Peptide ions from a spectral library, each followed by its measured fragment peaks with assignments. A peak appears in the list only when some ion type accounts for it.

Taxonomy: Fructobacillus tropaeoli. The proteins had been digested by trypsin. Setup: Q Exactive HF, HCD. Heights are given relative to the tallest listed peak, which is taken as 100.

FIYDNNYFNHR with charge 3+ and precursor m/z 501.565
86.097 100 imm(L/I)
87.056 9 imm(N)
88.040 5 imm(D)
110.071 2 imm(H)
112.087 2 imm(R-NH3)
120.081 67 imm(F)
136.076 49 imm(Y)
175.119 11 y1
229.092 2 int. NN
233.165 32 a2
251.102 6 int. YD-CO
261.158 6 b2
279.097 6 int. YD
312.179 4 y2
393.138 2 int. YDN
426.220 6 y3
573.288 9 y4
736.352 2 y5
Confidence in the match: 0.99

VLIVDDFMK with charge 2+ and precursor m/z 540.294
72.081 85 imm(V)
84.081 4 imm(K-NH3)
86.097 100 imm(L/I)
88.040 3 imm(D)
104.053 2 imm(M)
120.081 15 imm(F)
129.102 6 y1-H2O
130.087 2 y1-NH3
147.113 6 y1
185.165 75 a2
199.181 7 int. LI-CO
213.160 38 b2
227.175 2 int. LI
231.061 1 int. DD
235.108 1 int. DF-CO
260.144 1 y2-H2O
263.103 2 int. DF
278.153 8 y2
326.244 2 b3
328.188 1 int. IVD
330.128 6 int. VDD
378.129 7 int. DDF
425.221 9 y3
443.212 4 int. IVDD
477.202 3 int. VDDF
655.277 7 y5
754.346 8 y6
867.429 3 y7
Confidence in the match: 0.99

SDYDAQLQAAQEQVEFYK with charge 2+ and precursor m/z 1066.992
84.045 8 imm(E-H2O)
84.081 15 imm(K-NH3)
86.097 15 imm(L/I)
101.071 25 imm(Q)
129.102 15 y1-H2O
130.086 11 y1-NH3
136.076 100 imm(Y)
147.112 29 y1
175.071 8 a2
187.071 12 int. DA
200.103 31 int. AQ
203.065 18 b2
242.150 8 int. QL
251.102 12 int. DY-CO
279.097 35 int. DY
310.175 33 y2
315.129 27 int. DAQ
350.134 18 int. YDA
366.129 20 b3
394.123 11 int. DYD
457.242 32 y3
463.147 14 b4-H2O
481.154 28 b4
534.185 14 b5-H2O
552.192 28 b5
586.285 18 y4
663.229 7 b6-NH3
680.252 14 b6
Confidence in the match: 0.99

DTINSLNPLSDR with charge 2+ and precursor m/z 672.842
70.066 2 imm(P)
74.060 2 imm(T)
86.097 100 imm(L/I)
87.056 2 imm(N)
88.040 2 a1
173.128 1 int. SL-CO
175.119 14 y1
187.143 3 int. TI-CO
189.087 11 a2
199.071 7 b2-H2O
201.122 1 int. SL
202.082 7 int. NS
215.138 2 int. TI
217.082 19 b2
228.134 9 int. IN
290.146 2 y2
297.154 4 int. INS-H2O
312.155 17 b3-H2O
315.165 5 int. INS
325.185 1 int. LNP
329.180 1 int. TIN
330.166 3 b3
377.177 8 y3
426.195 2 b4-H2O
427.185 1 b4-NH3
429.209 2 int. NSLN
444.211 2 b4
490.258 2 y4
513.231 3 b5-H2O
531.242 3 b5
569.307 1 y5-H2O
570.289 2 y5-NH3
587.314 29 y5
684.326 1 y6-NH3
701.357 13 y6
814.433 5 y7
901.472 2 y8
Confidence in the match: 0.99